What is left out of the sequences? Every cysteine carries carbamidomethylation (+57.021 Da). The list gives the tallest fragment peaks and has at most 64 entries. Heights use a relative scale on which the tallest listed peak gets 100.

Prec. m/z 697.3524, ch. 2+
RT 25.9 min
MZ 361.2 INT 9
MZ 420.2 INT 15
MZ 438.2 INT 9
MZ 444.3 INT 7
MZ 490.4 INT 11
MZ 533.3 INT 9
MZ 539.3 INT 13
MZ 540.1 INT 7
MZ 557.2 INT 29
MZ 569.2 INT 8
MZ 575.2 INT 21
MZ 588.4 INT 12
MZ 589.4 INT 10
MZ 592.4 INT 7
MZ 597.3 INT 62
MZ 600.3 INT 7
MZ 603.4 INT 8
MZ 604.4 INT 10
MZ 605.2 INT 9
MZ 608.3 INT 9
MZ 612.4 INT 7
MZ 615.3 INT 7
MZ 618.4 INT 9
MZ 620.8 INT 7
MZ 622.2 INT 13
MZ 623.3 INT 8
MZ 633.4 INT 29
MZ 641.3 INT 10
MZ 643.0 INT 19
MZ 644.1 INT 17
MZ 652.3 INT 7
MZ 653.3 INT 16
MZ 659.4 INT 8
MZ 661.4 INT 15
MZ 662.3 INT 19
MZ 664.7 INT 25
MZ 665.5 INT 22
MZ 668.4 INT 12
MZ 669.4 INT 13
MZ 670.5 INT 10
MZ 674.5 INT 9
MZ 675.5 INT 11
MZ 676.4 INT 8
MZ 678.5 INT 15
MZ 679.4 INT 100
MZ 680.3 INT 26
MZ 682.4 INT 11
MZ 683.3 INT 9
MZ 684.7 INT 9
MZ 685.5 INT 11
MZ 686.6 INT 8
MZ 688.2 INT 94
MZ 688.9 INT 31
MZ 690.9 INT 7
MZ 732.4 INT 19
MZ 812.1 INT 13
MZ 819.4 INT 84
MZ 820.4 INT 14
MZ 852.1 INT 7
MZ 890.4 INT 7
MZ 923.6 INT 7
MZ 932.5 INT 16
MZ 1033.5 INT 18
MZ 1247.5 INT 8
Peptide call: SLCTISNQETIK, 0.99
Precursor mass error: -1.2 ppm
Share of listed intensity explained: 39%
Cleavages seen: 8 of 11
Observed mass: 1392.690 Da
Termini: one end was not made by the enzyme
Fragment matches: {"688.2": "precursor-H2O^2+", "819.4": "y7", "597.3": "y10^2+", "557.2": "b5-H2O", "575.2": "b5", "662.3": "b6", "732.4": "y6", "1033.5": "y9", "932.5": "y8", "820.4": "y7 isotope", "490.4": "y4", "361.2": "b3 or y3", "618.4": "y5", "1247.5": "b11", "444.3": "b4-H2O", "600.3": "y5-H2O"}

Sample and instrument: The sample: run type: standard; material: synthetic tryptic peptide pool. Data were collected with CID fragmentation on Orbitrap Fusion ETD. The fragment scans are low resolution (about ±0.5 m/z). Origin: chemical peptide synthesis.